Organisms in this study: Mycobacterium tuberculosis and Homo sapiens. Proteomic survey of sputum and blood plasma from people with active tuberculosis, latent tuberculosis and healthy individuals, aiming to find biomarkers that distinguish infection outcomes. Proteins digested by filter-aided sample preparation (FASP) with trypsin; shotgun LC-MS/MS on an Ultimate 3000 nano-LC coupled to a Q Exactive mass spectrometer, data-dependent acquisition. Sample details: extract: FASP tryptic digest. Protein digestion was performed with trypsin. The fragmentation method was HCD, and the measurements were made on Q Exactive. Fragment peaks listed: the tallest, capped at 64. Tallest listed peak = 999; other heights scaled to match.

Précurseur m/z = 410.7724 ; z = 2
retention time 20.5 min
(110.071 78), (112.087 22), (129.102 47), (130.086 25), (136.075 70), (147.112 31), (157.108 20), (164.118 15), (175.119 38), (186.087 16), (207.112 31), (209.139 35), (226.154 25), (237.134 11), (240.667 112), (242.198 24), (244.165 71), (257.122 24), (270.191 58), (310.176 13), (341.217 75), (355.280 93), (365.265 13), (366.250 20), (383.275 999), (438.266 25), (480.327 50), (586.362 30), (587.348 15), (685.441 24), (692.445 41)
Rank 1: LRPLPPK - weak; LRLPPPK - weak
Neutral mass: 819.530 Da
Explained peaks, taking the likeliest candidate:
ion	m/z
immonium R-NH3	112.087
y_1-H2O	129.102
y_1-NH3	130.086
y_1	147.112
y_2-H2O	226.154
b_4++	240.667
a_2	242.198
y_2	244.165
b_2	270.191
y_3	341.217
b_4	480.327